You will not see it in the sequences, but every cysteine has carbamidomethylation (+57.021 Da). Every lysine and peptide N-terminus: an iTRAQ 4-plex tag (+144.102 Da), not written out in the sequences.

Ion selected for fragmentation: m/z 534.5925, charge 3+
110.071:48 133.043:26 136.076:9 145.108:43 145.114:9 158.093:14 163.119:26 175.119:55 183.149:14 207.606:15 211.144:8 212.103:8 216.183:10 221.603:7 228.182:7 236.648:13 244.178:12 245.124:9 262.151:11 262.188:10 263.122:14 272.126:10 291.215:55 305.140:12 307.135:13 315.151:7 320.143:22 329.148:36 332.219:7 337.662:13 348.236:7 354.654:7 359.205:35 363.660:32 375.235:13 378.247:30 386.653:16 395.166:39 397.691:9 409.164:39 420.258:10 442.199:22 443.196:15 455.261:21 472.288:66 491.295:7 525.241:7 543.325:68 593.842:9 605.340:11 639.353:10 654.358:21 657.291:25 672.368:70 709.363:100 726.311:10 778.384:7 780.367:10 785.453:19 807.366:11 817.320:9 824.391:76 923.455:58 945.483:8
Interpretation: CHTNCLEAPLSR - near certain
Molecular formula: C62[13C]3H108N21[15N]O21S2
Mass error: -0.9 ppm
Intensity explained: 51%
Cleavages seen: 11 of 11
Protein match: Patched domain-containing protein 3 (Ptchd3, Q0EEE2)
Location: 71-82
Taxon: Mus musculus
Order not fixed by the main ion series: none
Peak labels: {"y_1": 175.119, "y_2": 262.151, "y_3": 375.235, "y_4": 472.288, "y_4 2+": 236.648, "y_5": 543.325, "y_6": 672.368, "y_7": 785.453, "y_8": 945.483, "b_1": 305.140, "b_2": 442.199, "b_2 2+": 221.603, "b_3 2+": 272.126, "b_4": 657.291, "b_4 2+": 329.148, "b_5": 817.320, "b_5 2+": 409.164, "y_1-NH3": 158.093, "y_2-NH3": 245.124, "y_4-NH3": 455.261, "y_6-H2O": 654.358, "b_3-H2O": 525.241, "b_3-H2O 2+": 263.122, "b_4-H2O 2+": 320.143, "PL-CO internal": 183.149, "PL internal": 211.144, "H immonium": 110.071, "C(cam) immonium": 133.043, "whole tag": 145.108}

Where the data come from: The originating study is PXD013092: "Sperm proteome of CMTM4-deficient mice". The sample was taken from Mus musculus. Enzymatic digestion was performed using trypsin. Measured on Q Exactive.